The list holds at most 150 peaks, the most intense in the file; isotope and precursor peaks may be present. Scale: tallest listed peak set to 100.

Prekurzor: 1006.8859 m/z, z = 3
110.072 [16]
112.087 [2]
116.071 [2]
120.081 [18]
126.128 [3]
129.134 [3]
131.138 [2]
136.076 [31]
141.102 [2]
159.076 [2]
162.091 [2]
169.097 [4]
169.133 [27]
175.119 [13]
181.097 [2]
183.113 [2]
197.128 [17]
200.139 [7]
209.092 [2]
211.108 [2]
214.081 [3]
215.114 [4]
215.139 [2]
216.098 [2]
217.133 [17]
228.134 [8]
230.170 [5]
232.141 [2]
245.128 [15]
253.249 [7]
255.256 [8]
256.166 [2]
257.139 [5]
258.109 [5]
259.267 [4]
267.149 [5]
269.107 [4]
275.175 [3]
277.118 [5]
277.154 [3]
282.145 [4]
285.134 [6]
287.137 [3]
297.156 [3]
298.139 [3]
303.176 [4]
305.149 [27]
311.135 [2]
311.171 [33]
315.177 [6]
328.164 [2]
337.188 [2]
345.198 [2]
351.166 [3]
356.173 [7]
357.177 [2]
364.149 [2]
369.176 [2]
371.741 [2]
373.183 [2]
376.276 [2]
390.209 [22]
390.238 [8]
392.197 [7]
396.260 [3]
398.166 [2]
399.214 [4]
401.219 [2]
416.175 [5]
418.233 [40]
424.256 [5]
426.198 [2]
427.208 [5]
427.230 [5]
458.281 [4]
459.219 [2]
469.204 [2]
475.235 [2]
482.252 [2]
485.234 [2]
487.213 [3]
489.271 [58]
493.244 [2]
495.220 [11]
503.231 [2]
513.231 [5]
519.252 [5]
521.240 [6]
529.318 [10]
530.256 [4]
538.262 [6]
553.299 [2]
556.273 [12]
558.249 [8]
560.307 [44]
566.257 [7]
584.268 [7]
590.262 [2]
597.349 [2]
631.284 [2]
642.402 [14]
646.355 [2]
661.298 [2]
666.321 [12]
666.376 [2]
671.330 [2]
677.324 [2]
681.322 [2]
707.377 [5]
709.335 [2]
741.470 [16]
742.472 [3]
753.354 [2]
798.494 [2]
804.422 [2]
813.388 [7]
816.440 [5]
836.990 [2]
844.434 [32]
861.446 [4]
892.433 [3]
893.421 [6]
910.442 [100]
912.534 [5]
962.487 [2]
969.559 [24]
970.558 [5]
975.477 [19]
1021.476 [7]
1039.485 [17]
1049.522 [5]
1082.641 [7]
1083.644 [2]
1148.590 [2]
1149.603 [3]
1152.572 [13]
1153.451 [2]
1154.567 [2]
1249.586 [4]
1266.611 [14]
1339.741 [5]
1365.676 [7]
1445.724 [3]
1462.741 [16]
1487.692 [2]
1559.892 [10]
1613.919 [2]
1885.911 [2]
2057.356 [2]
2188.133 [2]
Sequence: (tmt)-DLALVGNGLQELGFTIVSTGGTASALER
Match confidence: 90%
Could also be: none
Mass error: +4.1 ppm
Matched intensity: 15%
Bond coverage: 17 of 27
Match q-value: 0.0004
From protein: MGS-like domain-containing protein (KIW84_056180, A0A9D5AKZ2)
Residues: 91-118
Protein's organism: Pisum sativum
Precursor neutral mass: 3017.636 Da
Order taken from the database: Q10-E11, L12-I16, G21-T22, A23-E27
Fragment ions: 112.087 is imm R-NH3 | 120.081 is imm F | 126.128 is reporter | 129.134 is reporter | 131.138 is reporter | 175.119 is y1+ | 230.170 is cleaved tag | 287.137 is y2-NH3+ | 345.198 is b1+ | 458.281 is b2+ | 529.318 is b3+ | 642.402 is b4+ | 646.355 is y6+ | 741.470 is b5+ | 742.472 is b5+ 13C | 798.494 is b6+ | 804.422 is y8+ | 861.446 is y9+ | 912.534 is b7+ | 962.487 is y10+ | 969.559 is b8+ | 970.558 is b8+ 13C | 1049.522 is y11+ | 1082.641 is b9+ | 1083.644 is b9+ 13C | 1148.590 is y12+ | 1149.603 is y12+ 13C | 1339.741 is b11+

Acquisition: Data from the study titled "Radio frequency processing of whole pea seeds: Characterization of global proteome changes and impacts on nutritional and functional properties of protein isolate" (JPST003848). This one is from Lathyrus oleraceus subsp. oleraceus. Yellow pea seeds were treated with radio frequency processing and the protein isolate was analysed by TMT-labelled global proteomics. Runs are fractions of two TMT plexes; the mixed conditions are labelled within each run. The digest was prepared with trypsin. Acquisition instrument: Q Exactive.